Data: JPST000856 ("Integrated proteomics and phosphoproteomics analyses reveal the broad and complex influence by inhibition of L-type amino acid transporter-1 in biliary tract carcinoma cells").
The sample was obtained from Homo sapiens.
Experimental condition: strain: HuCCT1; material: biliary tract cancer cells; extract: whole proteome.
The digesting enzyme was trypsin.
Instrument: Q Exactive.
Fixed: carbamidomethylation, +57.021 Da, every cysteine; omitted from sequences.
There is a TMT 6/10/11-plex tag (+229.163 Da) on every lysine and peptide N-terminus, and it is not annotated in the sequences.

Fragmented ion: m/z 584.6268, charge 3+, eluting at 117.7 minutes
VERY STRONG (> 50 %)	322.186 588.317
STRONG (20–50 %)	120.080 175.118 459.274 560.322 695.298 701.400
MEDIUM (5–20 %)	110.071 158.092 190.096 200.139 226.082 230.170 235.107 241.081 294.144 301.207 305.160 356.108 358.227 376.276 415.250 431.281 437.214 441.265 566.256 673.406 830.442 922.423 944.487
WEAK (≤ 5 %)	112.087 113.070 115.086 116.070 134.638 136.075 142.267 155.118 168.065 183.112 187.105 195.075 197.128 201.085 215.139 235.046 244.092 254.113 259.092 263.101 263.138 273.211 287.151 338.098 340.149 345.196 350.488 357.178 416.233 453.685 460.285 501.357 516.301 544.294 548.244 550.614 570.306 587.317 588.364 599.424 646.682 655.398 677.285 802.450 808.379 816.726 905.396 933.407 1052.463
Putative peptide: AGTQ[Deamidated]IENIEEDFR
Reliability: almost certain
Chemical formula: C72[13C]4H119N18[15N]O28; Monoisotopic mass: 1750.8576 Da; Precursor error: +0.5 ppm; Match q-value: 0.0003; Precursor neutral mass: 1750.859 Da; Order not shown by the fragments: none
Labelled peaks: 112.087 -> immonium R-NH3, 120.080 -> immonium F, 158.092 -> y1-NH3, 175.118 -> y1, 226.082 -> internal EN-H2O, 230.170 -> tag ion, 235.107 -> internal DF-CO, 241.081 -> internal EE-H2O, 244.092 -> internal EN, 259.092 -> internal EE, 263.101 -> internal DF, 273.211 -> a1, 301.207 -> b1, 305.160 -> y2-NH3, 322.186 -> y2, 357.178 -> internal IEN, 358.227 -> b2, 431.281 -> a3, 437.214 -> y3, 441.265 -> b3-H2O, 459.274 -> b3, 548.244 -> y4-H2O, 560.322 -> a4, 566.256 -> y4, 570.306 -> b4-H2O, 588.317 -> b4, 673.406 -> a5, 677.285 -> y5-H2O, 695.298 -> y5, 701.400 -> b5, 802.450 -> a6, 808.379 -> y6, 830.442 -> b6, 905.396 -> y7-NH3, 922.423 -> y7, 944.487 -> b7